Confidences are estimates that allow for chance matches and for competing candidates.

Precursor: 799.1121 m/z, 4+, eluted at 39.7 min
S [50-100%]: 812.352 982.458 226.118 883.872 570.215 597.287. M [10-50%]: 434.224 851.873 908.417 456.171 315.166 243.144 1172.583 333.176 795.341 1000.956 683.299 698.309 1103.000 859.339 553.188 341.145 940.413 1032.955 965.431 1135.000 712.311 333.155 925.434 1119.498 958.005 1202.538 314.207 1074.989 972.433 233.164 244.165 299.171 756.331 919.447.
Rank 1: NKPDQDNLGFGQIFTDHM[Oxidation]FIM[Oxidation]DYTEGK
Confidence: 99%
Chemical formula: C140H205N35O47S2
Mass error: +0.8 ppm
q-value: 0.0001
Protein: Branched-chain-amino-acid aminotransferase (Cthe_0856, A3DDR1)
Position in protein: 15-41
Organism: Acetivibrio thermocellus
Peak assignments:
| m/z | ion |
|---|---|
| 812.352 | b7 |
| 982.458 | b9 |
| 226.118 | b2-NH3 |
| 883.872 | y14 2+ |
| 570.215 | int. PDQDN |
| 597.287 | y5 |
| 434.224 | y4 |
| 851.873 | y14-CH4SO 2+ |
| 908.417 | b8-NH3 |
| 456.171 | int. PDQD |
| 315.166 | y3-H2O |
| 243.144 | b2 |
| 333.176 | y3 |
| 1000.956 | y17-CH4SO 2+ |
| 683.299 | int. PDQDNL |
| 698.309 | b6 |
| 1103.000 | y19-CH4SO 2+ |
| 341.145 | b6-NH3 2+ |
| 940.413 | y15 2+ |
| 1032.955 | y17 2+ |
| 965.431 | b9-NH3 |
| 1135.000 | y19 2+ |
| 712.311 | y6 |
| 333.155 | int. FGQ |
| 925.434 | b8 |
| 1119.498 | y9 |
| 1202.538 | y10-CH4SO |
| 972.433 | y8 |
| 299.171 | int. GQI |

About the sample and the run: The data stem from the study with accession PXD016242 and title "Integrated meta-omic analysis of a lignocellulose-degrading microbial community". The sample: organism: SEM1b microbial consortium (Ruminiclostridium thermocellum, Coprothermobacter proteolyticus, Methanothermobacter thermautotrophicus and others); material: cells from culture; medium: spruce cellulose medium; time: 13 h. Digestion enzyme: trypsin. Instrument: Q Exactive; fragmentation: HCD.